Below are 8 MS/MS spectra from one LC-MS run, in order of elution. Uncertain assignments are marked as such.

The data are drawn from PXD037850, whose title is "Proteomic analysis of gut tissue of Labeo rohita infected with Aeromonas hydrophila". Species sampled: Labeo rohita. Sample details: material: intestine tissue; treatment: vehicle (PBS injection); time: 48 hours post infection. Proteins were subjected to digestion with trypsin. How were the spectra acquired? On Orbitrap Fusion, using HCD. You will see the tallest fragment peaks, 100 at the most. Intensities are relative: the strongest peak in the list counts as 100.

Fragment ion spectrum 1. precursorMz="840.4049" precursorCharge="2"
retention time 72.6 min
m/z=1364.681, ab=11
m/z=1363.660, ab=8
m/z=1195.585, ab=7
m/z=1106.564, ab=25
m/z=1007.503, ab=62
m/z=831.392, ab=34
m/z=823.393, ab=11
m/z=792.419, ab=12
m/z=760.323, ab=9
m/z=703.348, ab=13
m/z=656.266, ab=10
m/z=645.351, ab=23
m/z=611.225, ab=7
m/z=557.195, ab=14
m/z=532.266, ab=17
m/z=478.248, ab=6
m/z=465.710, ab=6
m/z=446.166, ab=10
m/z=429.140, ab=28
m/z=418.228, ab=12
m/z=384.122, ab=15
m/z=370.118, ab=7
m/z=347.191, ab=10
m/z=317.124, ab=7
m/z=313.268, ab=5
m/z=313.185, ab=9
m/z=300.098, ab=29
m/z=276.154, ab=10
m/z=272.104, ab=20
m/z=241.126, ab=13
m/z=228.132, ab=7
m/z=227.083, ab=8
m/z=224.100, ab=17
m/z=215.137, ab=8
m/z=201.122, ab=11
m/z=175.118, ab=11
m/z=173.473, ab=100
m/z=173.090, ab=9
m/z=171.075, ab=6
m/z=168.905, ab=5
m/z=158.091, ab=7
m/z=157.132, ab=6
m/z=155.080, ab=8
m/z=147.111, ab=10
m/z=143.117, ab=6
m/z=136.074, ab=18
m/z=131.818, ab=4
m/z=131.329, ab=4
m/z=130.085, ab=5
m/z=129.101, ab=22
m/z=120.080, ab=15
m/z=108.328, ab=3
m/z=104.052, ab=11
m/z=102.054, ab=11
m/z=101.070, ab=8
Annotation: 1007.503 (y9+), 831.392 (p-H2O++), 300.098 (b2-NH3+), 429.140 (b3-NH3+), 1106.564 (y10+), 645.351 (y6+), 129.101 (y1-H2O+), 532.266 (y5+), 120.080 (Imm-F), 557.195 (b4-NH3+), 418.228 (y4+), 792.419 (y7+), 102.054 (Imm-E), 104.052 (Imm-M), 656.266 (b5-NH3+), 147.111 (y1+), 446.166 (b3+), 276.154 (y2+), 347.191 (y3+), 760.323 (b6+), 1363.660 (y12+), 101.070 (a1+), 317.124 (b2+), 228.132 (QV internal), 130.085 (y1-NH3+)
Ranked matches:
  QM[Carbamidomethyl]EQVSQFLNAAEK (toss-up)
  [Carbamidomethyl]-QMEQVSQFLNAAEK (long shot)
Neutral mass: 1678.795 Da

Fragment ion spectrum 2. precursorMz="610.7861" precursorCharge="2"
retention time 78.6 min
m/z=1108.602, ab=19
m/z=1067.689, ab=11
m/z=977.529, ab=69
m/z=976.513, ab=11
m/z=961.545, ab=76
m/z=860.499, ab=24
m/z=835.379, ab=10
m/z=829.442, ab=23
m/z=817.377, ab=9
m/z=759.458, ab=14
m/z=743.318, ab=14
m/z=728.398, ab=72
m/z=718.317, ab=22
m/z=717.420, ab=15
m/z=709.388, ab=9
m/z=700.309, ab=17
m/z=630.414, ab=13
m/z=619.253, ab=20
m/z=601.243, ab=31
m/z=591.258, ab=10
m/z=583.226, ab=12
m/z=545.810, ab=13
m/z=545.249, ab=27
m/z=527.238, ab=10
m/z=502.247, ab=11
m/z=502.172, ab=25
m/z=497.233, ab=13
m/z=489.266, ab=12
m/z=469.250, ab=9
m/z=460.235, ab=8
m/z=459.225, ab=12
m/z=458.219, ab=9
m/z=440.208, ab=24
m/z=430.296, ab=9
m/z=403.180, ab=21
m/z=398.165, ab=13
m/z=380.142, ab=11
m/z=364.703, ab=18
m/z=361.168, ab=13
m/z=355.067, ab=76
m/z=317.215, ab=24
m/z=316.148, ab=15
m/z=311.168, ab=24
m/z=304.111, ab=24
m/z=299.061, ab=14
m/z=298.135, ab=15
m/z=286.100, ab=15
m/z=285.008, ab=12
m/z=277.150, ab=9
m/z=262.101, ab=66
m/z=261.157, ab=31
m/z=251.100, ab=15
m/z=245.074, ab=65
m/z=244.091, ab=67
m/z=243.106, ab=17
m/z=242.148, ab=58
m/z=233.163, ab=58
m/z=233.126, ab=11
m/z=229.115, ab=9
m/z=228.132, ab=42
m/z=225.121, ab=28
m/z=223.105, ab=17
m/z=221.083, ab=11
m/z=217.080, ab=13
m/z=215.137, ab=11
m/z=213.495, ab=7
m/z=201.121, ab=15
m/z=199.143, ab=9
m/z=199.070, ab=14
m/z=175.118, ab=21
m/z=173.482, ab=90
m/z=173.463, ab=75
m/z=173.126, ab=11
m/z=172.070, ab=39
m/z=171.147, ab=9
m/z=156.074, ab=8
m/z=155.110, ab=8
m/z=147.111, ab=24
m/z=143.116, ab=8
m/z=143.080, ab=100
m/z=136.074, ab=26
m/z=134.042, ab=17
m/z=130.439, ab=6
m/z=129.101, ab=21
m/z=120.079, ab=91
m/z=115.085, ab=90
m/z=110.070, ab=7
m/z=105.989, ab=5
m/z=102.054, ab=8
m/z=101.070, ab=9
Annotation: 143.080 (b1+), 115.085 (a1+), 244.091 (y2-H2O+), 262.101 (y2+), 245.074 (y2-NH3+), 242.148 (b2+), 545.249 (b5+), 440.208 (b4-H2O+), 304.111 (SES internal), 311.168 (b3-H2O+), 403.180 (VSES internal), 134.042 (y1+), 286.100 (SES-H2O internal), 298.135 (VSE-H2O internal), 316.148 (VSE internal), 743.318 (b7-H2O+), 361.168 (y3+), 527.238 (b5-H2O+), 458.219 (b4+), 101.070 (Imm-Q), 102.054 (Imm-E), 460.235 (y4+)
Ranked matches:
  [Carbamyl]-VVSESSEVVQD (very likely)
Elemental formula: C49H81N13O23
Monoisotopic mass: 1219.5568 Da
Backbone bonds with an ion: 8 of 10
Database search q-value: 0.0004
Neutral mass: 1219.558 Da
Residues whose order the peaks leave open: S3-E4, S6-E7

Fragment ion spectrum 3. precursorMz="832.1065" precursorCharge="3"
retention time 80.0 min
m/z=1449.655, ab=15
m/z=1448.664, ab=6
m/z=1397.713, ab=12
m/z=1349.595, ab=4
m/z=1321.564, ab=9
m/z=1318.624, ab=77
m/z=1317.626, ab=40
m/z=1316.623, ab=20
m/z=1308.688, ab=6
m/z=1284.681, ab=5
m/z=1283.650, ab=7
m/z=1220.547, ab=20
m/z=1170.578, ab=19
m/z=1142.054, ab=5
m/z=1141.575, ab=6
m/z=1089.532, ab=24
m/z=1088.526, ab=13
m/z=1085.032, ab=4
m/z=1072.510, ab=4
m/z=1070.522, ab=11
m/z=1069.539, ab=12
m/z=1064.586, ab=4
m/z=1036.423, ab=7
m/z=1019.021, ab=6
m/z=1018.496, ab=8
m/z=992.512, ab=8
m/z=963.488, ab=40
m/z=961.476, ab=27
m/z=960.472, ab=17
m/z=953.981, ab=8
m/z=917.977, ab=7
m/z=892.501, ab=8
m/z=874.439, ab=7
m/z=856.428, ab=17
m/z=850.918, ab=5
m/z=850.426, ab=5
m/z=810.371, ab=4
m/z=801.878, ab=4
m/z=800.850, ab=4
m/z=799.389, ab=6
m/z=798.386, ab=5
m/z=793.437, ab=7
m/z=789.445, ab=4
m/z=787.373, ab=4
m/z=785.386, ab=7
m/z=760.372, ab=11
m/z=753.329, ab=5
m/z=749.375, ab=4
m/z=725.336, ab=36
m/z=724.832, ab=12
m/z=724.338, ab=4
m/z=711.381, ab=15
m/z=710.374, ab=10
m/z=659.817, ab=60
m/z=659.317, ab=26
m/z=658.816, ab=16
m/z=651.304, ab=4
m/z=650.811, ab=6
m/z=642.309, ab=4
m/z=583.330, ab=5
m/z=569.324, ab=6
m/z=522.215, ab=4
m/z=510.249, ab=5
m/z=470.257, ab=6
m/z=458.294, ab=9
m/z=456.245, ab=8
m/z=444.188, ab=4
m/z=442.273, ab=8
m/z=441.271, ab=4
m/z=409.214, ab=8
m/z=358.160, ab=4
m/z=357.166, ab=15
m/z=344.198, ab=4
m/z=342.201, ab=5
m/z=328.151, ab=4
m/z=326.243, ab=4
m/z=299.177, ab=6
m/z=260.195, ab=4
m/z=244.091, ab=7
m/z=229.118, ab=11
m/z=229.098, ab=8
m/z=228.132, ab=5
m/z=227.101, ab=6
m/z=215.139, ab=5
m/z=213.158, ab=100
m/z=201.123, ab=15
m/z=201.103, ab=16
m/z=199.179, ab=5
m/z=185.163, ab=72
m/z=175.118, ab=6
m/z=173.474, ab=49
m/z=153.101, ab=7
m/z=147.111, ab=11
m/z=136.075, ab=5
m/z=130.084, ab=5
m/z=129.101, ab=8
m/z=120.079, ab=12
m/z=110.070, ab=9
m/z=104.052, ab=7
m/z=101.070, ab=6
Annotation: 213.158 (b2+), 185.163 (a2+), 1170.578 (y10+), 856.428 (y7+), 1069.539 (y9+), 1397.713 (y12+), 147.111 (y1+), 110.070 (Imm-H), 1018.496 (y18-NH3++), 129.101 (y1-H2O+), 953.981 (y17-H2O++), 785.386 (y6+), 1283.650 (y11+), 569.324 (b5+), 101.070 (Imm-Q), 470.257 (LLDQ internal), 130.084 (y1-NH3+), 342.201 (LLD internal), 583.330 (y4+), 260.195 (y2+), 441.271 (b4+), 326.243 (b3+)
Ranked matches:
  VLLDQPETTVNITNVASDHWIK as its M+1 isotope (toss-up)
  VLLDQPETTVN[Deamidated]ITNVASDHWIK (long shot)
Neutral mass: 2493.298 Da (M+1 peak)

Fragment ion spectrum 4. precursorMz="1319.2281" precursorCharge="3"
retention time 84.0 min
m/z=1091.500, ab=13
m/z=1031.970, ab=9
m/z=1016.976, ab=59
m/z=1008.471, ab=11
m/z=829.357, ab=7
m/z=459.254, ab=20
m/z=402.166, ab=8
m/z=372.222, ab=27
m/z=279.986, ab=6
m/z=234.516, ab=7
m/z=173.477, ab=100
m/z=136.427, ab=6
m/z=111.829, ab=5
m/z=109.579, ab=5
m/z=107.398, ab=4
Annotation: 1016.976 (y19++), 372.222 (y3+), 459.254 (y4+), 1091.500 (y10+), 1008.471 (y19-NH3++), 402.166 (b4+)
Ranked matches:
  DTNALC[Carbamidomethyl]EEHNVDGC[Carbamidomethyl]FC[Carbamidomethyl]PPGTVFDDISNTGC[Carbamidomethyl]ISPQK as its M+1 isotope (toss-up)
Neutral mass: 3954.662 Da (M+1 peak)

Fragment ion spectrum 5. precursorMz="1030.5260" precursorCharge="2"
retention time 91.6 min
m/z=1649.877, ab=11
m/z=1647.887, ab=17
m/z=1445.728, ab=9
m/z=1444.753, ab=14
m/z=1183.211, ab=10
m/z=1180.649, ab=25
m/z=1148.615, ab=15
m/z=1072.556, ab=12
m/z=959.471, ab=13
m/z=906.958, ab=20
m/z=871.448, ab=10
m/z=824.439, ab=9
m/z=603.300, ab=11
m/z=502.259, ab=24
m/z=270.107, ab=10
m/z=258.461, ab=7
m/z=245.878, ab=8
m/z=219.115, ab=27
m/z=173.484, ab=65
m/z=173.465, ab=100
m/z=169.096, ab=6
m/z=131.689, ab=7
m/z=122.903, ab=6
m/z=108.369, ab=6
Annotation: 219.115 (a2+), 502.259 (y4+), 906.958 (y17++), 1444.753 (y13+), 959.471 (y8+), 1072.556 (y9+), 603.300 (y5+), 270.107 (PGD internal)
Ranked matches:
  M[Oxidation]VPGDVTSALLENLTPETR as its M+1 isotope (toss-up)
  MVP[Oxidation]GDVTSALLENLTPETR as its M+1 isotope (long shot)
Neutral mass: 2059.037 Da (M+1 peak)

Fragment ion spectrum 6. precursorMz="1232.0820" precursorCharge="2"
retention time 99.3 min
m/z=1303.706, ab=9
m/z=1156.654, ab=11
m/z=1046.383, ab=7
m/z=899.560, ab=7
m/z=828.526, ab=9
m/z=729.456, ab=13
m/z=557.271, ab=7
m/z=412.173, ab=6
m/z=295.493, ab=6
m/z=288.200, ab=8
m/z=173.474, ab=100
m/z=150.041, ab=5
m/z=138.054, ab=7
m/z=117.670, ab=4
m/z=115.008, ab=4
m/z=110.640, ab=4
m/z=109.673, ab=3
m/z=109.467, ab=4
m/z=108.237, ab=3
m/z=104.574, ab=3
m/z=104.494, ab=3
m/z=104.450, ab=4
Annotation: 729.456 (y7+), 1156.654 (y11+), 828.526 (y8+), 288.200 (y2+), 899.560 (y9+)
Ranked matches:
  YTSDDNGNYEFEQAVGTVLALR as its M+1 isotope (toss-up)
Neutral mass: 2462.149 Da (M+1 peak)

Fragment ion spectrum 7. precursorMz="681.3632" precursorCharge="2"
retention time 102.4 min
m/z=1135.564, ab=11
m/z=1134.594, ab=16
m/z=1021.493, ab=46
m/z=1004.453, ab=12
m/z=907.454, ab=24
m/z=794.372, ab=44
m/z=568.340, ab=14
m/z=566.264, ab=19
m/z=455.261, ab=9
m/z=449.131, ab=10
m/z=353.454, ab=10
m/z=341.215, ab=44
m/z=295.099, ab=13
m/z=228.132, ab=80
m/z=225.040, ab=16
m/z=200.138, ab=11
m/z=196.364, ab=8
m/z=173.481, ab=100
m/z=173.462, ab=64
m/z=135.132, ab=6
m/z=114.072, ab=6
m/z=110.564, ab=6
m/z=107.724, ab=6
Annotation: 228.132 (b2+), 1021.493 (y8+), 341.215 (b3+), 794.372 (y6+), 907.454 (y7+), 566.264 (y4+), 568.340 (b5+), 200.138 (a2+), 455.261 (b4+)
Ranked matches:
  [Carbamyl]-ALLNLLDNYNR (very likely)
Elemental formula: C59H96N18O19
Monoisotopic mass: 1360.7099 Da
Backbone bonds with an ion: 5 of 10
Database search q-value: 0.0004
Species: Labeo rohita
Neutral mass: 1360.712 Da
Residues whose order the peaks leave open: A1-L2, L6-D7, N8-R11

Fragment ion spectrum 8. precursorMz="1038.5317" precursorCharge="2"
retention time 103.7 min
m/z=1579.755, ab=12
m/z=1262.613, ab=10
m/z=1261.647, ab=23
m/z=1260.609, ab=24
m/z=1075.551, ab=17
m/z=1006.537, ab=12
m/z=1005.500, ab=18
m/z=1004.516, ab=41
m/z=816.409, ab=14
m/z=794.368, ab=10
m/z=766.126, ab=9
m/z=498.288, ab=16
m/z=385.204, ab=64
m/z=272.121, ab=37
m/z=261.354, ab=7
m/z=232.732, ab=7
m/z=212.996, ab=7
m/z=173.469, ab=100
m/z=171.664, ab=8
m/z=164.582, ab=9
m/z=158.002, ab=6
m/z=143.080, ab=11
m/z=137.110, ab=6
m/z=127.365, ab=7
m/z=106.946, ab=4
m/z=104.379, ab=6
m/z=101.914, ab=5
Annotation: 385.204 (b3+), 1004.516 (y8+), 272.121 (b2+), 1075.551 (y9+), 498.288 (b4+), 143.080 (b1+)
Ranked matches:
  [Carbamyl]-VELLGNFGGAAPITC[Carbamidomethyl]SWLK (toss-up)
Neutral mass: 2075.049 Da